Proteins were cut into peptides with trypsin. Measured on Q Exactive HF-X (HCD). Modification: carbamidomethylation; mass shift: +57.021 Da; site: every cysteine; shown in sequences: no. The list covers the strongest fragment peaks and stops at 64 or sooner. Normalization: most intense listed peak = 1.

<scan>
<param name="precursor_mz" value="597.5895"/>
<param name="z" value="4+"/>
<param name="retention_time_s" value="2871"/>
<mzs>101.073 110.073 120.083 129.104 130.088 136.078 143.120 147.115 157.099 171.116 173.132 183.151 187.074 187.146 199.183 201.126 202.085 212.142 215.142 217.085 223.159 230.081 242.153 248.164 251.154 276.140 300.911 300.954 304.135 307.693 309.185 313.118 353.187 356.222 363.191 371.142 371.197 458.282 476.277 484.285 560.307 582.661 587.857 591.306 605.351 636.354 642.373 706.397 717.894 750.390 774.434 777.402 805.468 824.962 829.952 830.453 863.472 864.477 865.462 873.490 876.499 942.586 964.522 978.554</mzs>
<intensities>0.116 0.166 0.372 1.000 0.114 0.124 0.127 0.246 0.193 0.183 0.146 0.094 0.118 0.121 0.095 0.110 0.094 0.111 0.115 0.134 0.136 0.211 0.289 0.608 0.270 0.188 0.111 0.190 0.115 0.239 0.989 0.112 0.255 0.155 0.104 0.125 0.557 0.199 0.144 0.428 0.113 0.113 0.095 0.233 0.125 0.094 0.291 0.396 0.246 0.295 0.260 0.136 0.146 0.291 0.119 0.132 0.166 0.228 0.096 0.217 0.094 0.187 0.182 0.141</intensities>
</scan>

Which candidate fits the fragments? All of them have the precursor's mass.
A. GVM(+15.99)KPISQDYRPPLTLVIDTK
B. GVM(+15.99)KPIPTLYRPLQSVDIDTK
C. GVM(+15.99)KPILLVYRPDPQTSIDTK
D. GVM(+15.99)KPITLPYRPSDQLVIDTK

B (GVM(+15.99)KPIPTLYRPLQSVDIDTK). The matched b and y ions number 11 for A, 16 for B, 10 for C and 12 for D.

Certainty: 99%
Marked peaks:
101.073  imm(Q)
129.104  a2
130.088  y1-17
136.078  imm(Y)
147.115  y1
157.099  b2
248.164  y2
276.140  a3
304.135  b3
363.191  y3
476.277  y4
582.661  y15^3
591.306  y5
636.354  y11^2
642.373  b6
717.894  y12^2
774.434  y13^2
777.402  y7
824.962  y14^2
864.477  y15-18^2
873.490  y15^2
978.554  y17^2